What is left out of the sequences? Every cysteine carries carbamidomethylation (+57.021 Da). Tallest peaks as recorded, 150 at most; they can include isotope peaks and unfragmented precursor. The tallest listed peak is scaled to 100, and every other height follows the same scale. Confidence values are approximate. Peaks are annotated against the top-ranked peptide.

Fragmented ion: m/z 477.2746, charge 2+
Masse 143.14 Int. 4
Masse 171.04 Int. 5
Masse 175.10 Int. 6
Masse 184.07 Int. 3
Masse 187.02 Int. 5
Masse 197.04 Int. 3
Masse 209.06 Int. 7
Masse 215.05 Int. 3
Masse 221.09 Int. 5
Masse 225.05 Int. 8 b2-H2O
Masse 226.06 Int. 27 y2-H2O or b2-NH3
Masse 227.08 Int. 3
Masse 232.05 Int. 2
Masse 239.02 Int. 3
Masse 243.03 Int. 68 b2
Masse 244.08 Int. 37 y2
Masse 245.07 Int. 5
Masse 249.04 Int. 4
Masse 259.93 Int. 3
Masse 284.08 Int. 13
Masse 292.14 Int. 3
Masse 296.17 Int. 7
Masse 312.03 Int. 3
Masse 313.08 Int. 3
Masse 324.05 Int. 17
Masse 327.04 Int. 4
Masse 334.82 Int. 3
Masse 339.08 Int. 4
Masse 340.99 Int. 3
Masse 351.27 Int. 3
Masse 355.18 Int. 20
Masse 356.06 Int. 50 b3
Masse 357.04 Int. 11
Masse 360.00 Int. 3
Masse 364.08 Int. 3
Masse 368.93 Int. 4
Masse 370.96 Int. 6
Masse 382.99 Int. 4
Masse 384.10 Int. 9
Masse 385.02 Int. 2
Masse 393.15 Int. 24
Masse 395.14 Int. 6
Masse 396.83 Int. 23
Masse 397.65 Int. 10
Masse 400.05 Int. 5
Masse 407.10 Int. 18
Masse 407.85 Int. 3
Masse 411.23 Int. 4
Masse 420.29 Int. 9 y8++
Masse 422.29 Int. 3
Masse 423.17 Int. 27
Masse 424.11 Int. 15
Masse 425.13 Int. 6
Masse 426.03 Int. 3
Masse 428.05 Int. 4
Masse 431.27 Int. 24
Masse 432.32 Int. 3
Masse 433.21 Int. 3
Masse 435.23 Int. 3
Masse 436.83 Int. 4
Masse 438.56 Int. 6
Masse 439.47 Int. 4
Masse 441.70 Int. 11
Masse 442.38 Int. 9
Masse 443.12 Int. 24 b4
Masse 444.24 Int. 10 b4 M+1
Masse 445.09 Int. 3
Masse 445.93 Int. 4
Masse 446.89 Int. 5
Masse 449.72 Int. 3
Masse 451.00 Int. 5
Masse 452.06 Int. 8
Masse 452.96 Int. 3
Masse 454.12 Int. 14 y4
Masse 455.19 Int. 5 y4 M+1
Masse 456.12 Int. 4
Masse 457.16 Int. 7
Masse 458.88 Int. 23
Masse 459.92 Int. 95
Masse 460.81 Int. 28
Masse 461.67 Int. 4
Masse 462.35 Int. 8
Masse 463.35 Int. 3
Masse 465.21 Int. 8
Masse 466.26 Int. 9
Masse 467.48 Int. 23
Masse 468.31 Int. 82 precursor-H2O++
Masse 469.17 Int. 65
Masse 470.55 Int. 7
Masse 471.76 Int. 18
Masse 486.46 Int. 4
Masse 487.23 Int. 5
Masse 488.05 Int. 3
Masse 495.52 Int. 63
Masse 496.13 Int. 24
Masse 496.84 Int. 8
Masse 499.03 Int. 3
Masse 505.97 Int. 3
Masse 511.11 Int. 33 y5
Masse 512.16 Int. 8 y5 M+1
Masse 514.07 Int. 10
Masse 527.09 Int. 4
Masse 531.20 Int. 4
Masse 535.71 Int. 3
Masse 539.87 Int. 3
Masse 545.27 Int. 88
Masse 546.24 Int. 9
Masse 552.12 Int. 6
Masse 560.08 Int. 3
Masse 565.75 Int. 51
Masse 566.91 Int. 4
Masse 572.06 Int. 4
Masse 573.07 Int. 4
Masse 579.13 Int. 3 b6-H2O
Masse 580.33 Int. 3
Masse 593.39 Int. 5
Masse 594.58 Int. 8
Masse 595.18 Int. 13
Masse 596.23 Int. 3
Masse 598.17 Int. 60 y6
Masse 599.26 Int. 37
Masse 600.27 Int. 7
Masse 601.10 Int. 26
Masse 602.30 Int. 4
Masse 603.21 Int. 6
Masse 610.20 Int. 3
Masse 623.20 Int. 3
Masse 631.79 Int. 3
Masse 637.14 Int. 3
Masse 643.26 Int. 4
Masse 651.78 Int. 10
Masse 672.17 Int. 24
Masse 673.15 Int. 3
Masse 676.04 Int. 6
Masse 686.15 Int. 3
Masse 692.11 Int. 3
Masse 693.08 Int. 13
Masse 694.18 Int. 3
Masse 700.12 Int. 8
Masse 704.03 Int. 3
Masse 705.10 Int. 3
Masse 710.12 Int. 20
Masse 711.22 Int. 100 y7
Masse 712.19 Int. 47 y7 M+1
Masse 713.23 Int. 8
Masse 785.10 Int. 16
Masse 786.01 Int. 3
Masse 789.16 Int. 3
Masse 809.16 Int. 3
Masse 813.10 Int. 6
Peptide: NQLSGPLPK
Reliability: 0.98
Calculated monoisotopic mass: 952.5342 Da
Matched intensity: 31%
Bond coverage: 6 of 8

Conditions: Proteins were cut into peptides with trypsin. For these spectra the fragmentation method was CID. MS2 resolution: low (0.5 m/z tolerance).